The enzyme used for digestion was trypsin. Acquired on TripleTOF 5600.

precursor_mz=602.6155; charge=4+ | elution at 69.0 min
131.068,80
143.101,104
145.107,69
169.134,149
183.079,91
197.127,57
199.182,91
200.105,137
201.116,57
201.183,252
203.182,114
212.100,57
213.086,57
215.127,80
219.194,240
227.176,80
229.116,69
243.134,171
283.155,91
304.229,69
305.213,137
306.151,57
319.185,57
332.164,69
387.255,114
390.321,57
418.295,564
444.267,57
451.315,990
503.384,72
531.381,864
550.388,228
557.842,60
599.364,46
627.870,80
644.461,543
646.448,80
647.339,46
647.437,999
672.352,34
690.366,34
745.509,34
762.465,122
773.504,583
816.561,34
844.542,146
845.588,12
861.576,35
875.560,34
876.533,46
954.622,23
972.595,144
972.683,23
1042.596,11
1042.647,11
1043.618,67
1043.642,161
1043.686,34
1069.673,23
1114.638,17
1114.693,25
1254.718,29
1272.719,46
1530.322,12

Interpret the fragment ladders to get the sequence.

The neutral mass is 2406.433 Da for the 4+ precursor at m/z 602.6155.

y fragments, read from the C-terminus, starting with one water and one proton (19.018):
y1 451.315: +432.297 = K(+304.21)
y2 550.388: +99.073 = V
y3 647.437: +97.049 = P
y4 762.465: +115.028 = D
y5 875.560: +113.095 = L/I
Gap between the last y ion and the whole peptide (MH+): 1531.88 = residues not identified by this step

For the b series, read from the N-terminus and start from a proton (1.007):
b1 418.295: +417.288 = L/I with the terminal +304.21
b2 531.381: +113.086 = L/I
b3 644.461: +113.080 = L/I
b4 773.504: +129.043 = E
b5 844.542: +71.038 = A
b6 972.595: +128.053 = Q
b7 1043.642: +71.047 = A
b8 1114.693: +71.051 = A

Between the cleavages of b 1114.693 and y 875.560, by the precursor mass: 418.19 = residues not identified by this step

Combined: (itraq8)-LLLEAQAA[418.19]LDPVK(itraq8). These steps give only the mass of each gap. Read L as L or I.

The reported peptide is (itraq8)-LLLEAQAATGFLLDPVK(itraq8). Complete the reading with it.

418.19: TGFL, 418.222 by calculation
Peptide mass: 2406.435 Da (calculated).

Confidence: very high, 99%
Annotated peaks: 451.315 = y1; 550.388 = y2; 647.437 = y3; 762.465 = y4; 875.560 = y5; 418.295 = b1; 531.381 = b2; 644.461 = b3; 773.504 = b4; 844.542 = b5; 972.595 = b6; 1043.642 = b7; 1114.693 = b8; 1254.718 = b10-H2O; 503.384 = a2; 745.509 = a4; 169.134 = internal PV-CO; 197.127 = internal PV; 213.086 = internal DP; 227.176 = internal LL; 229.116 = internal LD; 243.134 = internal LE; 305.213 = intact tag